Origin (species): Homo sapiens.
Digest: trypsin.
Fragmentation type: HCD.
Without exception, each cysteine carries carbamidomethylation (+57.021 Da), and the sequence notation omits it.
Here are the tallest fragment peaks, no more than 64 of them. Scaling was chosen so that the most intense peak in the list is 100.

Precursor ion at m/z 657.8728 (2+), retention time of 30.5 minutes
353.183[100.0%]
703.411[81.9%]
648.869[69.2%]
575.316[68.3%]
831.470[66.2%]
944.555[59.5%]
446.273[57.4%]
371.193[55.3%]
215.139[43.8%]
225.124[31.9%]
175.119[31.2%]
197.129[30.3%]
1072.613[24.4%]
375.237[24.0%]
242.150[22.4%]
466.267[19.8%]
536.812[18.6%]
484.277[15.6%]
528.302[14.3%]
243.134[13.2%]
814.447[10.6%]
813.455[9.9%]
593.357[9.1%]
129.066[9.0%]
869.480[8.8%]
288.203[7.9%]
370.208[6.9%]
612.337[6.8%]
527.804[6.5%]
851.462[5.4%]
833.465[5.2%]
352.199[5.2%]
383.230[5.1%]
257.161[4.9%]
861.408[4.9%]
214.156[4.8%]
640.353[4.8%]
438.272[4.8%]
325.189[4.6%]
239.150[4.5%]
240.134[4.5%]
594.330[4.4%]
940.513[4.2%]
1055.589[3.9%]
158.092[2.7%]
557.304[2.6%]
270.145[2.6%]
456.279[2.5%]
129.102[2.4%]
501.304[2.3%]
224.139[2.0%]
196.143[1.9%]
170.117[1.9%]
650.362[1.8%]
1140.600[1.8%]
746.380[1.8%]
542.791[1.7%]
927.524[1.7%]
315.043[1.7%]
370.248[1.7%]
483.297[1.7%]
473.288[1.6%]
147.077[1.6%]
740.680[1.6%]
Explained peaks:
ion	m/z
y(1)-NH3	158.092
y(1)	175.119
int. IQ-CO	214.156
a(2)	215.139
b(2)-H2O	225.124
int. IQ	242.150
b(2)	243.134
int. QK	257.161
y(2)	288.203
b(3)-H2O	353.183
int. QLQ	370.208
int. LQK	370.248
b(3)	371.193
y(3)	375.237
y(4)	446.273
a(4)	456.279
b(4)-H2O	466.267
int. IQLQ	483.297
b(4)	484.277
y(9)-H2O^2	527.804
y(9)-NH3^2	528.302
y(9)^2	536.812
y(5)-H2O	557.304
y(5)	575.316
y(10)^2	593.357
b(5)-H2O	594.330
b(5)	612.337
parent-H2O^2	648.869
y(6)	703.411
y(7)-H2O	813.455
y(7)-NH3	814.447
y(7)	831.470
b(7)-H2O	851.462
b(7)	869.480
y(8)-NH3	927.524
b(8)	940.513
y(8)	944.555
y(9)-NH3	1055.589
y(9)	1072.613
Candidates:
#1 EIQLQKEASLR (prob. 0.99)
Mods: none
Elemental formula: C56H99N17O19
Theoretical neutral mass: 1313.7303 Da
Bonds covered: 10 of 10
Protein: Cyclin-dependent kinase 16 (CDK16, Q00536)
Species: Homo sapiens